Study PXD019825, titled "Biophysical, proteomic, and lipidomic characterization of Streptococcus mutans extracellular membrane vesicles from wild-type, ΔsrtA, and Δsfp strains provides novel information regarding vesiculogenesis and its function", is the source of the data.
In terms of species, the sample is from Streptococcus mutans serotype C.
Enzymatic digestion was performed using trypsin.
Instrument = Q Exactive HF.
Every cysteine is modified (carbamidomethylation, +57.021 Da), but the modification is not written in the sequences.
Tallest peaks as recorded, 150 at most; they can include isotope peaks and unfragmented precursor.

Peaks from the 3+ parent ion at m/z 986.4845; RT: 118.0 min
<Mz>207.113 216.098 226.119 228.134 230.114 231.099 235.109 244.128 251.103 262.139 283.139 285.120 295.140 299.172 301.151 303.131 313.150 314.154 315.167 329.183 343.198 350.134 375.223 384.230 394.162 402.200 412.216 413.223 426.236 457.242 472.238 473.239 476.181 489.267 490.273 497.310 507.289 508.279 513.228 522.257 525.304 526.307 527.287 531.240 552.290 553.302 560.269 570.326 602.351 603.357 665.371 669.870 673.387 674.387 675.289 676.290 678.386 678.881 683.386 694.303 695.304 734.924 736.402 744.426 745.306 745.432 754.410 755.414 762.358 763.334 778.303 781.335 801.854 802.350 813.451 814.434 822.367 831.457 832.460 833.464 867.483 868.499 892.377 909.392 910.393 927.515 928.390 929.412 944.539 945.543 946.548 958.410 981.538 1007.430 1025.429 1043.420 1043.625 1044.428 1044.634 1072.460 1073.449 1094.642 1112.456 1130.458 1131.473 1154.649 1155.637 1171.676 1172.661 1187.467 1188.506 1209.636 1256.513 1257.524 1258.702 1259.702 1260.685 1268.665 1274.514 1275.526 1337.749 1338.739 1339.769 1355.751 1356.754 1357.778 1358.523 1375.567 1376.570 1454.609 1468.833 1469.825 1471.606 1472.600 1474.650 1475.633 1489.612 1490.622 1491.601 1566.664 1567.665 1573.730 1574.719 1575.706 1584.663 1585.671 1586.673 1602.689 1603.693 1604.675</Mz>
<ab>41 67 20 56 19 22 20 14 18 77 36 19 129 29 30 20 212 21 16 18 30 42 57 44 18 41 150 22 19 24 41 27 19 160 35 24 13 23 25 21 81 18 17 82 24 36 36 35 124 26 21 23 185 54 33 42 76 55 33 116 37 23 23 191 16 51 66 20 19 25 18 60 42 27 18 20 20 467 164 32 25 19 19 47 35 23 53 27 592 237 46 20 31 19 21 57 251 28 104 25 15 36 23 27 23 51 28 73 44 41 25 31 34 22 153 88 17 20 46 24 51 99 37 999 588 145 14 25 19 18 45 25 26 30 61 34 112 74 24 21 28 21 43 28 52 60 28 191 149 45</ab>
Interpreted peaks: y2 262.139 | y3 375.223 | y4 489.267 | y5 602.351 | y6 673.387 | y7 744.426 | y8 831.457 | y9 944.539 | y11 1171.676 | y12 1258.702 | y13 1355.751 | y13++ 678.386 | y14 1468.833 | y14++ 734.924 | b3 301.151 | b4 402.200 | b5 531.240 | b6 694.303 | b7 781.335 | b9 1043.420 | b10 1130.458 | b12 1274.514 | b13 1375.567 | b14 1489.612 | b14++ 745.306 | b15 1602.689 | b15++ 801.854 | y2-H2O 244.128 | y4-NH3 472.238 | y8-H2O 813.451 | y8-NH3 814.434 | y9-NH3 927.515 | y11-NH3 1154.649 | y13-H2O 1337.749 | y13-NH3 1338.739 | y13-NH3++ 669.870 | b3-H2O 283.139 | b5-H2O 513.228 | b6-H2O 676.290 | b7-H2O 763.334 | b9-H2O 1025.429 | b10-H2O 1112.456 | b12-H2O 1256.513 | b13-NH3 1358.523 | b14-H2O 1471.606 | b15-H2O 1584.663 | b15-NH3 1585.671 | internal SF-CO 207.113 | internal TN 216.098 | internal NL 228.134 | internal SAA 230.114 | internal TE 231.099 | internal SF 235.109 | internal YS 251.103 | internal STN-H2O 285.120 | internal PSQ-H2O 295.140 | internal ALN 299.172 | internal STN 303.131 | internal PSQ 313.150 | internal SQV 315.167 | internal TNL 329.183 | internal LSAA 343.198 | internal SFD 350.134 | internal TEY 394.162 | internal NLPS 412.216 | internal TNLP 426.236 | internal KTEY 522.257 | internal PSQVL 525.304 | internal PSQ iso1 314.154 | internal NLPS iso1 413.223 | y4-NH3 iso1 473.239 | y4 iso1 490.273 | internal PSQVL iso1 526.307 | y5 iso1 603.357 | y6 iso1 674.387 | y13++ iso1 678.881 | b6 iso1 695.304 | y7 iso1 745.432 | b15++ iso1 802.350 | y8 iso1 832.460 | y8 iso2 833.464 | y9 iso1 945.543 | y9 iso2 946.548 | b9 iso1 1044.428 | b12-H2O iso1 1257.524 | y12 iso1 1259.702 | b12 iso1 1275.526 | y13 iso1 1356.754 | b13 iso1 1376.570 | y14 iso1 1469.825 | b14-H2O iso1 1472.600 | b14 iso1 1490.622 | b15-NH3 iso1 1586.673 | b15 iso1 1603.693
Possible peptides: {"GDKTEYSFDSGSTNLPSQVLSAALNLDK": 0.99}
Formula: C127H201N33O48
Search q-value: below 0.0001
Protein's organism: Streptococcus mutans
Neutral mass: 2956.432 Da